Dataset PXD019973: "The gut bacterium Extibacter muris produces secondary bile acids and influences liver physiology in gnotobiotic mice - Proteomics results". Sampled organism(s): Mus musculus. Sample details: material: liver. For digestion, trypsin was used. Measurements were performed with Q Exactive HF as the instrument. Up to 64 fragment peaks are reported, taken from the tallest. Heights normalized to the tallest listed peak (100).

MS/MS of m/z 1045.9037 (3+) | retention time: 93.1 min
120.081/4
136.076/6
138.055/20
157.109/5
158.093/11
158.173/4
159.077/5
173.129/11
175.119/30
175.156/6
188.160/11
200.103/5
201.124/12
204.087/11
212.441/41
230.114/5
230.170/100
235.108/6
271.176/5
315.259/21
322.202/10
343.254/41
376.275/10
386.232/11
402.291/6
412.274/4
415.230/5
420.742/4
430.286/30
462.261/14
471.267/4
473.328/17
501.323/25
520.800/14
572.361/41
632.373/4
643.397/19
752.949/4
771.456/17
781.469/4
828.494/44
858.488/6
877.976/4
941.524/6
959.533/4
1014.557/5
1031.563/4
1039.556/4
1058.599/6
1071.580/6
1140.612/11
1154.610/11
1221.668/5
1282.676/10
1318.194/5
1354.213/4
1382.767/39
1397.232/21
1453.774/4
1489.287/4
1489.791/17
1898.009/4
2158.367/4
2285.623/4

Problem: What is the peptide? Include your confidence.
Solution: (tmt)-LSAAAQSTVYAFSARPLTGGEPVSLGSLR - firm

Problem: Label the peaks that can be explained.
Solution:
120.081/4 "F immonium"
136.076/6 "Y immonium"
138.055/20 "none"
157.109/5 "y(1)-H2O"
158.093/11 "y(1)-NH3"
158.173/4 "none"
159.077/5 "internal-SA"
173.129/11 "internal-TV-CO"
175.119/30 "y(1)"
175.156/6 "none"
188.160/11 "none"
200.103/5 "internal-AQ"
201.124/12 "internal-TV"
204.087/11 "none"
212.441/41 "none"
230.114/5 "internal-SAA"
230.170/100 "cleaved tag"
235.108/6 "internal-YA"
271.176/5 "y(2)-NH3"
315.259/21 "a(1)"
322.202/10 "none"
343.254/41 "b(1)"
376.275/10 "none"
386.232/11 "none"
402.291/6 "a(2)"
412.274/4 "b(2)-H2O"
415.230/5 "y(4)-NH3"
420.742/4 "none"
430.286/30 "b(2)"
462.261/14 "none"
471.267/4 "none"
473.328/17 "a(3)"
501.323/25 "b(3)"
520.800/14 "none"
572.361/41 "b(4)"
632.373/4 "y(6)"
643.397/19 "b(5)"
752.949/4 "none"
771.456/17 "b(6)"
781.469/4 "none"
828.494/44 "y(8)"
858.488/6 "b(7)"
877.976/4 "none"
941.524/6 "b(8)-H2O"
959.533/4 "b(8)"
1014.557/5 "y(10)"
1031.563/4 "none"
1039.556/4 "y(20)²⁺"
1058.599/6 "b(9)"
1071.580/6 "y(11)"
1140.612/11 "none"
1154.610/11 "b(21)²⁺"
1221.668/5 "b(10)"
1282.676/10 "y(25)²⁺"
1318.194/5 "y(26)²⁺"
1354.213/4 "none"
1382.767/39 "y(14)"
1397.232/21 "y(28)²⁺"
1453.774/4 "none"
1489.287/4 "none"
1489.791/17 "none"
1898.009/4 "y(19)-NH3"
2158.367/4 "none"
2285.623/4 "none"